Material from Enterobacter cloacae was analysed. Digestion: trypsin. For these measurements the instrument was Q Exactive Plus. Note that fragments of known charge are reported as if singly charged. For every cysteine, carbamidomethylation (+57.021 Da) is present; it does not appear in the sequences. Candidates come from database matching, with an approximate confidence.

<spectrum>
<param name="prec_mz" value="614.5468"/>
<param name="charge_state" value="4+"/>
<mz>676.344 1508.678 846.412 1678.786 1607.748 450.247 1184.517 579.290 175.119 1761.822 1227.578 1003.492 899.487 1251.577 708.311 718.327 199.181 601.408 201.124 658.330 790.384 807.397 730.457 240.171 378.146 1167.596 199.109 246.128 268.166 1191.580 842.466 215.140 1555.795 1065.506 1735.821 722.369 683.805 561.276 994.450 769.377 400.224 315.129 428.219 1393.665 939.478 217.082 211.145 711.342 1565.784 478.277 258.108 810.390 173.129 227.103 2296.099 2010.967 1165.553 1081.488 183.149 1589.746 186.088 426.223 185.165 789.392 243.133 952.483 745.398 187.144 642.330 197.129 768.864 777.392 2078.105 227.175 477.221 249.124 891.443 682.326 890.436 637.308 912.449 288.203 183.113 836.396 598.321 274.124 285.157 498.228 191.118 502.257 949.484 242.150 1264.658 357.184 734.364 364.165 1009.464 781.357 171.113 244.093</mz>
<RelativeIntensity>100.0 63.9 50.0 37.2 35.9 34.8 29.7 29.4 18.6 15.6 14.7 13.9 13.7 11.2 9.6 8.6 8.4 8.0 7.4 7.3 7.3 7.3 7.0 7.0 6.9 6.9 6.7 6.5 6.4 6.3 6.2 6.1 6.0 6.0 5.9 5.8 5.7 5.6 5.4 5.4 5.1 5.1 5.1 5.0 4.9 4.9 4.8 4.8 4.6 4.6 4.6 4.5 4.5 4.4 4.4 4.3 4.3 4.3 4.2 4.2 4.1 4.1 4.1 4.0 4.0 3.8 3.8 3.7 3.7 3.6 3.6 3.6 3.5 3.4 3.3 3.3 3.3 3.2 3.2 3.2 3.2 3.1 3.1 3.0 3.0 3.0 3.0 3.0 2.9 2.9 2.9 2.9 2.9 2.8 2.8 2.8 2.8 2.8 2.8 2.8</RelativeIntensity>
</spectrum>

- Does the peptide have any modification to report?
  No, none.

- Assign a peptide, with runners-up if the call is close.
  AADGLWEEHRVEDVATPEGFAR (prob. 0.99)

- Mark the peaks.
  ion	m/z
int(GL)	171.113
y1+	175.119
int(TP)	199.109
int(PE)	227.103
int(ADG)	244.093
b3+	258.108
b4+	315.129
b5+	428.219
y4+	450.247
y5-H2O+	561.276
y5+	579.290
y12-NH3++	637.308
y6-H2O+	658.330
y6+	676.344
y7+	777.392
y16-H2O++	912.449
b10+	1165.553
y11+	1191.580
b12+	1393.665
b13+	1508.678
y14-H2O+	1565.784
b14-H2O+	1589.746
b14+	1607.748
b15+	1678.786
b16-H2O+	1761.822
y20-NH3+	2296.099